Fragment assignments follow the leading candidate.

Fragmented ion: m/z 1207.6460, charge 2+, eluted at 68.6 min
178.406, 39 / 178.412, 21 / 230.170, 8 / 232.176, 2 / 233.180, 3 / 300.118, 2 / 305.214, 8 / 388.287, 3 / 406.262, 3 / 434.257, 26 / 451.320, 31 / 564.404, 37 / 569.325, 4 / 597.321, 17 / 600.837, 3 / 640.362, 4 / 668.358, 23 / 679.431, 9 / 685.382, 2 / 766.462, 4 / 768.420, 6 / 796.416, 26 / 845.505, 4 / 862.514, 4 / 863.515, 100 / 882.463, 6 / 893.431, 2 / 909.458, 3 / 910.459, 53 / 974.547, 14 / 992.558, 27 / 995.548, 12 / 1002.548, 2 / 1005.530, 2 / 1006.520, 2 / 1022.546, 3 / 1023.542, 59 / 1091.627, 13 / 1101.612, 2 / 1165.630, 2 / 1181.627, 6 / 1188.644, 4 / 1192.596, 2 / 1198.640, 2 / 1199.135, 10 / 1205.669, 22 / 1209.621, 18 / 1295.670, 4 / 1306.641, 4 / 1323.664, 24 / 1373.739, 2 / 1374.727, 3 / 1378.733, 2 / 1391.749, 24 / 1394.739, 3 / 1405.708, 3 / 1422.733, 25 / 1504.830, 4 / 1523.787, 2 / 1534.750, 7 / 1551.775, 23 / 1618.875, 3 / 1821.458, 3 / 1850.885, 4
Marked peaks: 300.12 [PSD internal] | 305.21 [cleaved tag] | 406.26 [a1] | 434.26 [b1] | 451.32 [y1] | 564.40 [y2] | 569.33 [a2] | 597.32 [b2] | 640.36 [a3] | 668.36 [b3] | 679.43 [y3] | 766.46 [y4] | 768.42 [a4] | 796.42 [b4] | 845.51 [y5-H2O] | 863.52 [y5] | 882.46 [a5] | 893.43 [b5-NH3] | 910.46 [b5] | 974.55 [y6-H2O] | 992.56 [y6] | 995.55 [a6] | 1005.53 [b6-H2O] | 1006.52 [b6-NH3] | 1023.54 [b6] | 1091.63 [y7] | 1181.63 [a7] | 1188.64 [y8-NH3] | 1192.60 [b7-NH3] | 1198.64 [precursor-H2O²⁺] | 1199.14 [precursor-NH3²⁺] | 1205.67 [y8] | 1209.62 [b7] | 1295.67 [a8] | 1306.64 [b8-NH3] | 1323.66 [b8] | 1373.74 [y9-H2O] | 1374.73 [y9-NH3] | 1391.75 [y9] | 1394.74 [a9] | 1405.71 [b9-NH3] | 1422.73 [b9] | 1504.83 [y10] | 1523.79 [a10] | 1534.75 [b10-NH3] | 1551.78 [b10] | 1618.88 [y11] | 1850.89 [b13]
Ranked matches:
#1 [TMTpro]-EYAQNIWNVEPSDLK[TMTpro], near certain
PTMs: a TMTpro tag on the N-terminus and a TMTpro tag on K15
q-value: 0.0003
From protein: Glycogen phosphorylase, liver form (PYGL, P06737)
Residues whose order the peaks leave open: none

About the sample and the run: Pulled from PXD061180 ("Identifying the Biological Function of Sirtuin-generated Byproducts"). Species sampled: Homo sapiens. Recorded for this sample: strain: HCT116; material: cell lysate; extract: soluble fraction after 48-58 °C heat gradient; multiplexed treatments: water control, O-acetyl-ADP-ribose, ADP-ribose, nicotinamide, NAD, AMP (1 mM each). Protease: trypsin. Instrument and fragmentation method: Orbitrap Fusion Lumos, HCD.